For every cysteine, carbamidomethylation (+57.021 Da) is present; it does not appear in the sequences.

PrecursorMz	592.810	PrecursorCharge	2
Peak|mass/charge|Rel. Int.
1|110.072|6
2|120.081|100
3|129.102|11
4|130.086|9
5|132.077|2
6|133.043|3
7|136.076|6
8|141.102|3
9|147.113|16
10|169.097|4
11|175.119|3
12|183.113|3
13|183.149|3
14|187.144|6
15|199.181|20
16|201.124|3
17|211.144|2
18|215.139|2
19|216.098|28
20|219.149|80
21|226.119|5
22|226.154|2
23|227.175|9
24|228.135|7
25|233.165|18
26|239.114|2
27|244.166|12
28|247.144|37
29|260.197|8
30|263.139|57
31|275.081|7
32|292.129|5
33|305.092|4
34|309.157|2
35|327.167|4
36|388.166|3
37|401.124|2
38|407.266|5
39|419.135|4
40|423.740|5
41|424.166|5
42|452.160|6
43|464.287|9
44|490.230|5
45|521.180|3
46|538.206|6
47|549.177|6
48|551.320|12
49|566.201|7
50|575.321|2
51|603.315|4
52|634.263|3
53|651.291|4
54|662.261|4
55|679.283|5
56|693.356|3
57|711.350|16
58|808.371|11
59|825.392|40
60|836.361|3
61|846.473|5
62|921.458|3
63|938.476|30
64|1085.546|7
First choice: VFINCSGFIK, probability 0.99
Chemical formula: C55H85N13O14S
Theoretical neutral mass: 1183.6060 Da
Share of listed intensity explained: 61%
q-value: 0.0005
Measured neutral mass: 1183.605 Da
What each peak is:
| m/z | ion |
|---|---|
| 120.08 | imm(F) |
| 219.15 | a2 |
| 825.39 | y7 |
| 247.14 | b2 |
| 938.48 | y8 |
| 147.11 | y1 |
| 711.35 | y6 |
| 551.32 | y5 |
| 808.37 | y7-NH3 |
| 129.10 | y1-H2O |
| 464.29 | y4 |
| 130.09 | y1-NH3 |
| 260.20 | y2 |
| 275.08 | internal NC |
| 228.14 | internal IN |
| 1085.55 | y9 |
| 452.16 | internal CSGF |
| 407.27 | y3 |
| 292.13 | internal SGF |
| 305.09 | internal CSG |
| 419.14 | internal NCSG |
| 388.17 | internal INC |
| 921.46 | y8-NH3 |
| 133.04 | imm(C(cam)) |

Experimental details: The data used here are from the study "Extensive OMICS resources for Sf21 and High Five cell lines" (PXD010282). The study covers Spodoptera frugiperda and Trichoplusia ni. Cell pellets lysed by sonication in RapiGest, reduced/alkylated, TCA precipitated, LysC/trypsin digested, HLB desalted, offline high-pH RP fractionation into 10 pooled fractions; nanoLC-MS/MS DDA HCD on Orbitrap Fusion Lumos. Recorded for this sample: strain: Sf21; material: cells; extract: tryptic peptides, high pH reversed-phase prefractionated; method: MaxQuant Andromeda peak list, HCD FTMS. The digestion used trypsin. Fragment peaks have been charge-reduced to 1+ wherever their charge could be determined.